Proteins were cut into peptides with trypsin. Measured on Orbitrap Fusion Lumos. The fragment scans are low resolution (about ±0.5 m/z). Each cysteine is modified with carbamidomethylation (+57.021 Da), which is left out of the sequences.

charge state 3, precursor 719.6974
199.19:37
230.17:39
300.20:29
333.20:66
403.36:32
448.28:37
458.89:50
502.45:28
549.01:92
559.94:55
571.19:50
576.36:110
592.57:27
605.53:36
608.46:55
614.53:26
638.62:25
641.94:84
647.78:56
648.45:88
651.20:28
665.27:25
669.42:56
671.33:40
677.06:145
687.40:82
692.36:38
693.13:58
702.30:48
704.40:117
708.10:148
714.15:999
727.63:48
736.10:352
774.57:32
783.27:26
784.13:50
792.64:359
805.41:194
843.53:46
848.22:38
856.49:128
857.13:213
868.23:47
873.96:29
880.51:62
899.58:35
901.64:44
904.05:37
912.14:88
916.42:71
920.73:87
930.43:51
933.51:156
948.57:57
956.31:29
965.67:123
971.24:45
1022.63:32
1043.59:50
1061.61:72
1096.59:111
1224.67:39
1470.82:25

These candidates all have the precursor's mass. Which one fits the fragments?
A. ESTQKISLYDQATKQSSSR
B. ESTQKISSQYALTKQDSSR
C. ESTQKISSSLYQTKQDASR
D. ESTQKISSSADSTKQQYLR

Which one? C, ESTQKISSSLYQTKQDASR.

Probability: 99%
Peaks accounted for: b2-H2O+ at 199.19 | b3-H2O+ at 300.20 | y3+ at 333.20 | y7++ at 403.36 | y4+ at 448.28 | y9++ at 549.01 | y5+ at 576.36 | y10++ at 605.53 | b6-H2O+ at 669.42 | b12++ or y18+++ at 677.06 | b6+ at 687.40 | y12++ at 692.36 | y6+ at 704.40 | precursor-H2O+++ at 714.15 | y13++ at 736.10 | b7+ at 774.57 | y14++ at 792.64 | y7+ at 805.41 | b8-H2O+ at 843.53 | y15++ at 856.49 | b16-H2O++ at 904.05 | y16++ at 920.73 | y8+ at 933.51 | y17++ at 971.24 | b10-H2O+ at 1043.59 | b10+ at 1061.61 | y9+ at 1096.59 | b11+ at 1224.67 | y13+ at 1470.82